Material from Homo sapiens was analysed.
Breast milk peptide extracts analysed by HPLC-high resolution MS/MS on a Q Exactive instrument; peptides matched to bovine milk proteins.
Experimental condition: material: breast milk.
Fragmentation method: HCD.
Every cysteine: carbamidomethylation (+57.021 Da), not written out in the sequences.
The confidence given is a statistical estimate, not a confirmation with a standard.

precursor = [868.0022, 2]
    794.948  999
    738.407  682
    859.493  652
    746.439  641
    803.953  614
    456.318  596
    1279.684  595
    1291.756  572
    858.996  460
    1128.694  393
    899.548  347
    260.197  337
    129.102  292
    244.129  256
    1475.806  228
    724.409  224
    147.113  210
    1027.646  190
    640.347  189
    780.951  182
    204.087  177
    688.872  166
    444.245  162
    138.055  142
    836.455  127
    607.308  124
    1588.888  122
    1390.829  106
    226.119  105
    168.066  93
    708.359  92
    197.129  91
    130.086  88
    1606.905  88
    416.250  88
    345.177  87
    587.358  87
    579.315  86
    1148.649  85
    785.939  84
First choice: KDTVYTKGRVMPVLK
Assignment confidence: near certain
Bond coverage: 12 of 14
From protein: Beta-casein (CSN2, P05814)
Marked peaks: y1 (147.113), y2 (260.197), y4 (456.318), y5 (587.358), y8 (899.548), y9 (1027.646), y10 (1128.694), y11 (1291.756), y12 (1390.829), y13^2 (746.439), y14 (1606.905), y14^2 (803.953), b2 (244.129), b3 (345.177), b4 (444.245), b5 (607.308), b6 (708.359), b7 (836.455), b10 (1148.649), b11 (1279.684), b11^2 (640.347), b12^2 (688.872), b13 (1475.806), b13^2 (738.407), b14 (1588.888), b14^2 (794.948), y1-H2O (129.102), y1-NH3 (130.086), b2-H2O (226.119), b14-H2O^2 (785.939), a4 (416.250), a5 (579.315), prec-H2O^2 (858.996), prec-NH3^2 (859.493), internal PV (197.129)